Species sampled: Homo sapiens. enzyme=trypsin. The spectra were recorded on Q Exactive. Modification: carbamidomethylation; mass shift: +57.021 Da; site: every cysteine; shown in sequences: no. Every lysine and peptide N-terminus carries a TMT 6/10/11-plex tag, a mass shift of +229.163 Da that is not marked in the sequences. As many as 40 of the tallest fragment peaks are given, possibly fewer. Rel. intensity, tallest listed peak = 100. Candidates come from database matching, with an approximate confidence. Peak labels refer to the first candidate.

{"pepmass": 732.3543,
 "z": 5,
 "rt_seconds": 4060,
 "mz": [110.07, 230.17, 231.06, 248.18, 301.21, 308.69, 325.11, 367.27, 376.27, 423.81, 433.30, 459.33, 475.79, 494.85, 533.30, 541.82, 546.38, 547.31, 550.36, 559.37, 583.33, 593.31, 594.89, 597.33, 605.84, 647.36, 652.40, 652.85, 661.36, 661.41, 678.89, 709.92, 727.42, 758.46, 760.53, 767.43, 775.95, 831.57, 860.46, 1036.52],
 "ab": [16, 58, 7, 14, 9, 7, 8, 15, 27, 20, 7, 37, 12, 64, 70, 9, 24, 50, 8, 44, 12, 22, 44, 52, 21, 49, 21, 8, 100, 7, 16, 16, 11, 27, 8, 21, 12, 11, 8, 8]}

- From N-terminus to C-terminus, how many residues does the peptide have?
  It has 24 residues.

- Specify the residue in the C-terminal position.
  K = lysine.

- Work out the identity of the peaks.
  376.27: y(1), 367.27: y(2)^2, 423.81: y(3)^2, 459.33: y(4)^2, 494.85: y(5)^2, 559.37: y(6)^2, 594.89: y(7)^2, 652.40: y(8)^2, 709.92: y(9)^2, 767.43: y(10)^2, 860.46: y(12)^2, 593.31: b(3), 475.79: b(4)^2, 533.30: b(5)^2, 597.33: b(6)^2, 661.36: b(7)^2, 550.36: y(6)-H2O^2, 652.85: b(7)-NH3^2, 231.06: int(DD), 230.17: whole tag

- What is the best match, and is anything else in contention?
  FTDKDQQPS(ph)GS(ph)EGEDDDAEAALKK
Est. probability: 99%